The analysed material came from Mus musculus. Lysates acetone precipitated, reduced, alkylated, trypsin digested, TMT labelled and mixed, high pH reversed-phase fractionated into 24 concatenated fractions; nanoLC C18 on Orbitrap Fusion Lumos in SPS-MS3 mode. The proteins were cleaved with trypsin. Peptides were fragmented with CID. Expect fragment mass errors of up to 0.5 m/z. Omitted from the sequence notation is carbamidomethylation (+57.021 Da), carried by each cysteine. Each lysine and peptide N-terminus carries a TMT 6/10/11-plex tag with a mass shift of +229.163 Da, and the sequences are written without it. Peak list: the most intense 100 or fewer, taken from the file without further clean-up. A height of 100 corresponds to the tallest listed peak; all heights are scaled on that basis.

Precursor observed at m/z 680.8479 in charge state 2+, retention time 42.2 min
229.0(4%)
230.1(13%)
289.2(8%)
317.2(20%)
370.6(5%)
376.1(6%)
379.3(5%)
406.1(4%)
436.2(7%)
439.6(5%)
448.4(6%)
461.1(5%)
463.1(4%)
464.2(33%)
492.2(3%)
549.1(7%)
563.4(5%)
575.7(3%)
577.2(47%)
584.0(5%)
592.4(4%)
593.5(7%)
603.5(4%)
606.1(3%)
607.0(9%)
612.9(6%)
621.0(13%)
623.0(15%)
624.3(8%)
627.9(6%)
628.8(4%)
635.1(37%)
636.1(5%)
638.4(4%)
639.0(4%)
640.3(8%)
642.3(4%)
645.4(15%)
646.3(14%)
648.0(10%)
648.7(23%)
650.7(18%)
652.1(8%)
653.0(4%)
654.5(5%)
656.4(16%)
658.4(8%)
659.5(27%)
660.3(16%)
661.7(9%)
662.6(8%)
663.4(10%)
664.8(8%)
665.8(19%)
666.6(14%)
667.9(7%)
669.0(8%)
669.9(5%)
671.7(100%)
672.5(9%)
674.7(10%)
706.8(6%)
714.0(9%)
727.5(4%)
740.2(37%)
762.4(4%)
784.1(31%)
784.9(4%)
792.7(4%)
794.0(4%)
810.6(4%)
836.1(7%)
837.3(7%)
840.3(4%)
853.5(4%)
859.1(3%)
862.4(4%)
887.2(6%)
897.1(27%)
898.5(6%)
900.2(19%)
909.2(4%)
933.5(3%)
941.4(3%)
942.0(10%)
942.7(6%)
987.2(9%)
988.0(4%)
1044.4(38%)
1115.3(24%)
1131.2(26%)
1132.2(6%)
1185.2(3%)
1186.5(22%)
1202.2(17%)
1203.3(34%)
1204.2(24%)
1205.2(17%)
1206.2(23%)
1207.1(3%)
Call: SFLYCSQAR
Estimated confidence: confident, 99%
Modified residues: only the fixed ones
Molecular formula: C57[13C]4H94N15[15N]O17S
Precursor mass error: +0.3 ppm
Bonds covered: 8 of 8
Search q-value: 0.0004
Protein: Retinoic acid-induced protein 1 (Rai1, Q61818)
Position in protein: 511-519
Protein's organism: Mus musculus
Precursor neutral mass: 1359.681 Da
Fragment assignments: 229.0 y2-NH3; 289.2 a1; 317.2 b1; 436.2 a2; 461.1 y4; 464.2 b2; 549.1 a3; 577.2 b3; 621.0 y5; 671.7 parent-H2O^2; 740.2 b4; 784.1 y6; 784.9 y6+i; 897.1 y7; 900.2 b5; 987.2 b6; 1044.4 y8; 1115.3 b7; 1186.5 b8